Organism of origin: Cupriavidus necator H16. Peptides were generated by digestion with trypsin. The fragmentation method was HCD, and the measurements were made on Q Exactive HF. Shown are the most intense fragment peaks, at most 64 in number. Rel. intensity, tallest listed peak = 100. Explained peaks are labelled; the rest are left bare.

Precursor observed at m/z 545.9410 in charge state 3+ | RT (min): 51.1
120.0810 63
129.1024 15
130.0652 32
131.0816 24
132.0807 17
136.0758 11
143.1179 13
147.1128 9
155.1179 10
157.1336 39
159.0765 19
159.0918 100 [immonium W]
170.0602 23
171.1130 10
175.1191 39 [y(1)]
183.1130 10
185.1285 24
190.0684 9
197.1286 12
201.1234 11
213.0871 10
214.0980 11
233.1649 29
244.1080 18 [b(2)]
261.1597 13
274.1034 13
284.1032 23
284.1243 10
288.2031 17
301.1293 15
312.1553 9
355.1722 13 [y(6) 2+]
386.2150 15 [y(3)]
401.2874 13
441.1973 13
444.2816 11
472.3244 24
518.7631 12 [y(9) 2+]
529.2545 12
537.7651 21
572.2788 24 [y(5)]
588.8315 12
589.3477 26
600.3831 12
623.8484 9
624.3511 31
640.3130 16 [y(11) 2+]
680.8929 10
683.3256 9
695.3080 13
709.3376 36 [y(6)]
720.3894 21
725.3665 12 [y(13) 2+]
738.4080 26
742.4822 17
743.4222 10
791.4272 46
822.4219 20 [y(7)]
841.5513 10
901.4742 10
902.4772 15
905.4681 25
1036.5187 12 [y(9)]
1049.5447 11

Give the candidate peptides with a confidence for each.
WGLGWDVLHADNPR (prob. 99%)
Probable second peptide in the scan: ALAETVFGDEQAIIR (3+), giving b(2) 185.1285, y(2) 288.2031, y(3) 401.2874, y(4) 472.3244, y(5) 600.3831, y(8) 901.4742